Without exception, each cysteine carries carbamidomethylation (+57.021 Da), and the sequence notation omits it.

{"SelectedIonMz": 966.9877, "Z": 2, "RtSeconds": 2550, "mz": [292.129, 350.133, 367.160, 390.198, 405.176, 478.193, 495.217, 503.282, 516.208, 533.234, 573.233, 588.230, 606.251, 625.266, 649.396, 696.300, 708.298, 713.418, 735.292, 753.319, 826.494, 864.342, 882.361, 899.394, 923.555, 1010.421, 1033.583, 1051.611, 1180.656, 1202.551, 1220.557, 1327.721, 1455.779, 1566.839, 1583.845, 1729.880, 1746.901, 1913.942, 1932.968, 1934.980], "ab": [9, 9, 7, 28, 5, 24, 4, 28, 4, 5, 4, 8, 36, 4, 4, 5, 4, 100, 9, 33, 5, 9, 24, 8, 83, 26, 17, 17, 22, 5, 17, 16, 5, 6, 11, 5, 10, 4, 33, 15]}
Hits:
#1 DAYQQFEQPLPLLDQK (confidence 99%)
Molecular formula: C88H133N21O28
Error: -1.1 ppm
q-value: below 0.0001
Protein: TonB-dependent receptor (CCNA_00338, A0A0H3C5N1)
Protein positions: 665-680
Organism: Caulobacter vibrioides
Observed mass: 1931.961 Da
Order not fixed by the main ion series: D1-A2, P11-L12, D14-K16
Peaks accounted for: 292.129 internal YQ; 350.133 b3; 390.198 y3; 405.176 internal QFE; 478.193 b4; 503.282 y4; 533.234 internal QQFE; 606.251 b5; 649.396 internal PLPLLD; 713.418 y6; 753.319 b6; 826.494 y7; 882.361 b7; 923.555 y8; 1010.421 b8; 1051.611 y9; 1180.656 y10; 1202.551 b10-H2O; 1220.557 b10; 1327.721 y11; 1455.779 y12; 1583.845 y13; 1729.880 y14-NH3; 1746.901 y14; 1932.968 precursor

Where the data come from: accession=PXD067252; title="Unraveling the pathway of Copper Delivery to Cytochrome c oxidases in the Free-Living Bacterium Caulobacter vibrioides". The sample comes from Caulobacter vibrioides NA1000. Conditions of this sample: strain: NA1000; material: whole cells. Proteolysis: trypsin. The instrument used was timsTOF Pro.